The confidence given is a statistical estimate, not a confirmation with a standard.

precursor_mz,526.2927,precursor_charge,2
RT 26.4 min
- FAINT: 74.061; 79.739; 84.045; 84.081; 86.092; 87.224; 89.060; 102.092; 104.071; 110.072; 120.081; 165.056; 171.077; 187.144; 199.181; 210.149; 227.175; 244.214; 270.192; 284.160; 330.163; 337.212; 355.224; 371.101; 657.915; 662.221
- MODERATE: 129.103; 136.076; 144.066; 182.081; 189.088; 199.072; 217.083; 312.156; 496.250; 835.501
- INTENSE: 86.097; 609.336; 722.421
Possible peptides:
1) DTLLIRASY, probability 0.99
Molecular formula: C47H78N12O15; Calculated mass: 1050.5710 Da; Precursor mass error: -0.1 ppm; Cleavages seen: 5 of 8; From protein: Basement membrane-specific heparan sulfate proteoglycan core protein (HSPG2, P98160); Measured neutral mass: 1050.571 Da
Fragment annotation: imm. T 74.061, imm. L/I 86.097, imm. Y 136.076, y1 182.081, a2 189.088, b2-H2O 199.072, internal LL-CO 199.181, b2 217.083, internal LL 227.175, internal IR 270.192, b3-H2O 312.156, b3 330.163, y4 496.250, y5 609.336, y6 722.421, y7 835.501

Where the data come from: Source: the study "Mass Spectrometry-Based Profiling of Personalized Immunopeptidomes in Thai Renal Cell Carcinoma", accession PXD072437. Taxon: Homo sapiens. The sample: material: kidney tumour tissue; clinical group: renal cell carcinoma; extract: HLA class I immunopeptides (W6/32 immunoprecipitation); fraction: 3. Keep in mind that nobody digested this sample with a protease before measuring it. The instrument used was Q Exactive HF.